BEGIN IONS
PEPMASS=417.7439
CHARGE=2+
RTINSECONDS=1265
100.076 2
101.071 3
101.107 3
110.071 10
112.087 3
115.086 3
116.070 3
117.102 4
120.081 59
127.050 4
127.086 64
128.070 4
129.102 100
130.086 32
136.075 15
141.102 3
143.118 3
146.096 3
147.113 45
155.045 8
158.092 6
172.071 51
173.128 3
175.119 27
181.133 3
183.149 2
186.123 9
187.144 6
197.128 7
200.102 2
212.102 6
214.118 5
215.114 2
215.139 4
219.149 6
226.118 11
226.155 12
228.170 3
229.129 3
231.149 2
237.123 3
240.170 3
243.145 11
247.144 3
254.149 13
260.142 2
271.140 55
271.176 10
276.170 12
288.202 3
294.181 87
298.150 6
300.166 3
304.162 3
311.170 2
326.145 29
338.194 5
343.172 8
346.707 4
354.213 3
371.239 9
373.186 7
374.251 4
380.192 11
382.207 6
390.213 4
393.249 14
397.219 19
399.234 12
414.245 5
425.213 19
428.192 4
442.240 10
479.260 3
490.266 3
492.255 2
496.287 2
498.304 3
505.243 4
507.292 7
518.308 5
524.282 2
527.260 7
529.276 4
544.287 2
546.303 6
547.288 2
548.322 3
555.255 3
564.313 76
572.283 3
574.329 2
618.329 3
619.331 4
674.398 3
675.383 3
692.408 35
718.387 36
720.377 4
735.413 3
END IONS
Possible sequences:
#1 [+43.0058]-VKGNVFK	99%
Elemental formula: C38H63N11O10; Error: -3.2 ppm; Protein: Large ribosomal subunit protein eL19 (RPL19, P84098); Protein positions: 127-133; Protein's organism: Homo sapiens; Order taken from the database: none
Explained peaks: 147.113 [y1], 294.181 [y2], 393.249 [y3], 507.292 [y4], 254.149 [y4^2], 564.313 [y5], 692.408 [y6], 346.707 [y6^2], 271.176 [b2], 442.240 [b4], 129.102 [y1-H2O], 130.086 [y1-NH3], 276.170 [y2-H2O], 490.266 [y4-NH3], 547.288 [y5-NH3], 675.383 [y6-NH3], 338.194 [y6-NH3^2], 311.170 [b3-NH3], 425.213 [b4-NH3], 524.282 [b5-NH3], 115.086 [a1], 414.245 [a4], 271.140 [internal-GNV], 300.166 [internal-KGN], 399.234 [internal-KGNV], 101.107 [imm(K)], 120.081 [imm(F)]

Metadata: The sample derives from Homo sapiens. Experimental condition: clinical group: histologically normal; time: adult; material: CD4+ T cells; extract: SDS-PAGE gel protein fractionation; method: gel fractionation, LTQ Orbitrap Velos; fraction: 05. The enzyme used for digestion was trypsin. Tandem mass spectra were obtained by HCD.